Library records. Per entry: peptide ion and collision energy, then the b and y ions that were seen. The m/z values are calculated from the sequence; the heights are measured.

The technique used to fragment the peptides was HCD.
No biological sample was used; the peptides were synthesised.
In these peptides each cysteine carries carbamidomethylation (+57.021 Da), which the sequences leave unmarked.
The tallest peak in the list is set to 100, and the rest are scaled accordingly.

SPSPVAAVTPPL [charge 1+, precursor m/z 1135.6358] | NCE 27
  185.092 → 2 <b2>
  229.155 → 5 <y2>
  272.124 → 1 <b3>
  326.207 → 49 <y3>
  427.255 → 12 <y4>
  468.245 → 10 <b5>
  539.282 → 15 <b6>
  610.320 → 31 <b7>
  709.388 → 59 <b8>
  810.436 → 100 <b9>
  864.519 → 2 <y9>
  907.488 → 10 <b10>
  1004.541 → 1 <b11>

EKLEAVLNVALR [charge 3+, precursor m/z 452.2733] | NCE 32
  175.119 → 41 <y1>
  229.658 → 1 <y4(2+)>
  258.145 → 11 <b2>
  288.203 → 25 <y2>
  343.221 → 2 <y6(2+)>
  359.240 → 84 <y3>
  371.229 → 8 <b3>
  458.309 → 48 <y4>
  500.271 → 4 <b4>
  571.309 → 16 <b5>
  572.352 → 100 <y5>
  670.377 → 24 <b6>
  685.436 → 27 <y6>
  783.461 → 6 <b7>
  897.504 → 6 <b8>

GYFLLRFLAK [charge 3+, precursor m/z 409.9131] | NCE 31
  147.113 → 43 <y1>
  218.150 → 23 <y2>
  221.092 → 18 <b2>
  331.234 → 3 <y3>
  368.160 → 3 <b3>
  374.247 → 16 <y6(2+)>
  430.789 → 42 <y7(2+)>
  478.302 → 5 <y4>
  504.324 → 100 <y8(2+)>
  585.855 → 3 <y9(2+)>
  634.404 → 11 <y5>
  747.488 → 52 <y6>
  860.572 → 17 <y7>